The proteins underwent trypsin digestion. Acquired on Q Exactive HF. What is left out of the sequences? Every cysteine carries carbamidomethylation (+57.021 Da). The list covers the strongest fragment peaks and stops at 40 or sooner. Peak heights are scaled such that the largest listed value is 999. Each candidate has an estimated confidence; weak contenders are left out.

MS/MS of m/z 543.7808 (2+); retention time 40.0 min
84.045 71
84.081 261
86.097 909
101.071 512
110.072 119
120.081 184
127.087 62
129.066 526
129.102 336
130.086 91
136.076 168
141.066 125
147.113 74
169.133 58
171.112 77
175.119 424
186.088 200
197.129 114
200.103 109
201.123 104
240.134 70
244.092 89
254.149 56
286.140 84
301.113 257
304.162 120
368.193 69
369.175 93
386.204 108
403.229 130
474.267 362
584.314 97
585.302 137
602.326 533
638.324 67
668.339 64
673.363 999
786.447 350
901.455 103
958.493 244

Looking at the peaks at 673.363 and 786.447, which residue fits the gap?
The observed gap, 113.084, agrees with the residue mass of leucine or isoleucine (L/I), 113.084.

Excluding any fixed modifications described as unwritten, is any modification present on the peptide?
The answer is no.

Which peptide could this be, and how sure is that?
1. GAGDLAQAVER: near certain, 99%

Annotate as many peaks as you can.
* 84.045 = immonium E-H2O
* 86.097 = immonium L/I
* 101.071 = a_2
* 129.066 = b_2
* 171.112 = internal AV
* 175.119 = y_1
* 186.088 = b_3
* 200.103 = internal AQ
* 244.092 = internal AGD
* 286.140 = internal GDL
* 301.113 = b_4
* 304.162 = y_2
* 386.204 = y_3-NH3
* 403.229 = y_3
* 474.267 = y_4
* 584.314 = y_5-H2O
* 585.302 = y_5-NH3
* 602.326 = y_5
* 673.363 = y_6
* 786.447 = y_7
* 958.493 = y_9